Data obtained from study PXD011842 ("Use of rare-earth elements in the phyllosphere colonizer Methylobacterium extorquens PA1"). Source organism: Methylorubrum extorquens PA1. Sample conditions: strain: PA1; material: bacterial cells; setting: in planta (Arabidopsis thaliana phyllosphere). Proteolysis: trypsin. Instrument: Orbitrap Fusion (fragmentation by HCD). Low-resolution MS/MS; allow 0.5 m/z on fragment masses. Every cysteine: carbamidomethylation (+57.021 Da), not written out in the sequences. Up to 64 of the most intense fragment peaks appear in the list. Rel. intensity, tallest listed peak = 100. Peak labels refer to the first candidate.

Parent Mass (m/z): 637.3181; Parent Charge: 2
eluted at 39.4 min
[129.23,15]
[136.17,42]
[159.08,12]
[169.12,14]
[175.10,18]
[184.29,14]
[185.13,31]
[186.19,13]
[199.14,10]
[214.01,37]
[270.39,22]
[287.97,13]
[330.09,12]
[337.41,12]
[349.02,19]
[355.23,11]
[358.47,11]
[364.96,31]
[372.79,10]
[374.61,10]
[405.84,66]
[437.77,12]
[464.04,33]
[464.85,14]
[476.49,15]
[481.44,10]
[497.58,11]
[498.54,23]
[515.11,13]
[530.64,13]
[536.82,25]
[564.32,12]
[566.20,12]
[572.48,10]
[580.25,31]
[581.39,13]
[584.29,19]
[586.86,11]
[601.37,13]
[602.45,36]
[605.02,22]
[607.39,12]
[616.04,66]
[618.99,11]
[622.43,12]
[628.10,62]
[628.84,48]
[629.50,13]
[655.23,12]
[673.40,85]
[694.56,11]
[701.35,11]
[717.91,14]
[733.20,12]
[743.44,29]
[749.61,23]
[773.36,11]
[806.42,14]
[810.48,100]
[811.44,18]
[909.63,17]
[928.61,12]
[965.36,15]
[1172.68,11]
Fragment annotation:
810.48	y7
673.40	y6
405.84	y7^2+
628.10	precursor-H2O^2+
136.17	imm. Y
602.45	y5
464.04	b4
580.25	y10^2+
364.96	b3
536.82	y9^2+
811.44	y7 isotope
175.10	y1
909.63	y8
464.85	b4 isotope
601.37	b5
337.41	y6^2+ or a3
Rank 1: (carb)-ASYVHANEALR
Assignment confidence: 90%
Calculated monoisotopic mass: 1272.6211 Da; Mass error: +0.4 ppm; Cleavages seen: 7 of 10; Neutral mass: 1272.622 Da; Residues whose order the peaks leave open: N7-L10